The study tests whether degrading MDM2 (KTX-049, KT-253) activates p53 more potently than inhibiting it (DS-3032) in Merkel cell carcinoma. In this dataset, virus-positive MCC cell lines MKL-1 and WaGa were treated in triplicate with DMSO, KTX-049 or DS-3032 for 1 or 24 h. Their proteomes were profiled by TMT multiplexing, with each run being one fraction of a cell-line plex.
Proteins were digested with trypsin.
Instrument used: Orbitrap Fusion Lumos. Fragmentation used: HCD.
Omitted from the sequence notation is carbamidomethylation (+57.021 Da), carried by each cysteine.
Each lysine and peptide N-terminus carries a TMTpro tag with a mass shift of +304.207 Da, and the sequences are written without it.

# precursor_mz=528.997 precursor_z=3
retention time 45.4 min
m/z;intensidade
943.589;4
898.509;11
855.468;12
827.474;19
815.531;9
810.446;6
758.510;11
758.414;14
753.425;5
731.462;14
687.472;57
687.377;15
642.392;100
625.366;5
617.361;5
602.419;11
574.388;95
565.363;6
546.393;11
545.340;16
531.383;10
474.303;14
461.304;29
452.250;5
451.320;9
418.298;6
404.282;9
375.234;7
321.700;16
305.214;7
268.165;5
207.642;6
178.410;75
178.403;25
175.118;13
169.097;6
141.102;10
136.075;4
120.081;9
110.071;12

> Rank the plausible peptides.
VGLLAGQPAVTVR 0.99

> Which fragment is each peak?
642.392 y6
574.388 b3
687.472 b4
461.304 b2
827.474 y8
545.340 y5
321.700 y6^2
474.303 y4
175.118 y1
546.393 a3
758.510 b5
898.509 y9
141.102 PA-28 internal
815.531 b6
404.282 b1
375.234 y3
305.214 intact tag
810.446 y8-17
169.097 PA internal
625.366 y6-17
268.165 PAV internal
753.425 y7-17
943.589 b7

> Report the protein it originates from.
Serine/threonine-protein kinase SMG1 (SMG1, Q96Q15), residues 1037 to 1049.